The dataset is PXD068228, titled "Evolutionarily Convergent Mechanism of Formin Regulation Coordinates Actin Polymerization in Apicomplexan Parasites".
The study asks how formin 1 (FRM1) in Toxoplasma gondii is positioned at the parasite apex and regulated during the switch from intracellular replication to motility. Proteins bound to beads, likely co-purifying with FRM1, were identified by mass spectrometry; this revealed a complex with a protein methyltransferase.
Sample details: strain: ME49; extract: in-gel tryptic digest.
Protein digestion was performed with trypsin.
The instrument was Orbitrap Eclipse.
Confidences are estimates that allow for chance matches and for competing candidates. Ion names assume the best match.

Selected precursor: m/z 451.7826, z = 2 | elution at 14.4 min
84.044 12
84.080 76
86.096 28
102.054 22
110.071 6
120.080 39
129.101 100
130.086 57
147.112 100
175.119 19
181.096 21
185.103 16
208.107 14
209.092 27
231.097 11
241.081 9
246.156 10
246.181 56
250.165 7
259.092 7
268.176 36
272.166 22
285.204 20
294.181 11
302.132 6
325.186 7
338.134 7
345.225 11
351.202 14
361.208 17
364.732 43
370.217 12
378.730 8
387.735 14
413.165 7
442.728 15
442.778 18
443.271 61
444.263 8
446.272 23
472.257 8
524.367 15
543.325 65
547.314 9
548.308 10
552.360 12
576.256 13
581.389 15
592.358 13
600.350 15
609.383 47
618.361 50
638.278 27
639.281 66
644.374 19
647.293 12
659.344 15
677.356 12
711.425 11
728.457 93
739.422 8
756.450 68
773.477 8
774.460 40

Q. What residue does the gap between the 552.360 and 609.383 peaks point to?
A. The residue matching the gap of 57.023 is glycine (G), residue mass 57.021.

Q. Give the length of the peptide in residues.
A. Length: 8 residues.

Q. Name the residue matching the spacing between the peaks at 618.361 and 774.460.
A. Observed difference: 156.099. Matching residue: arginine (R). Residue mass: 156.101.

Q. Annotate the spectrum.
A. 147.112 is y1 | 294.181 is y2 | 351.202 is y3 | 618.361 is y6 | 774.460 is y7 | 387.735 is y7++ | 285.204 is b2 | 552.360 is b5 | 609.383 is b6 | 756.450 is b7 | 378.730 is b7++ | 129.101 is y1-H2O | 130.086 is y1-NH3 | 446.272 is y4-H2O | 268.176 is b2-NH3 | 592.358 is b6-NH3 | 739.422 is b7-NH3 | 370.217 is b7-NH3++ | 524.367 is a5 | 581.389 is a6 | 728.457 is a7 | 442.778 is parent-H2O++ | 443.271 is parent-NH3++ | 325.186 is PGLG internal | 472.257 is PGLGF internal | 84.080 is imm(K-NH3) | 86.096 is imm(L/I) | 120.080 is imm(F)

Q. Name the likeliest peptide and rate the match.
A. KRPGLGFK
Probability correct: 99%

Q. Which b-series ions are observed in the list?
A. b2, b5, b6 and b7.

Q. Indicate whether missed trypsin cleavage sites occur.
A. 1 in total, after K1.

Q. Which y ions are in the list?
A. y1, y2, y3, y6 and y7.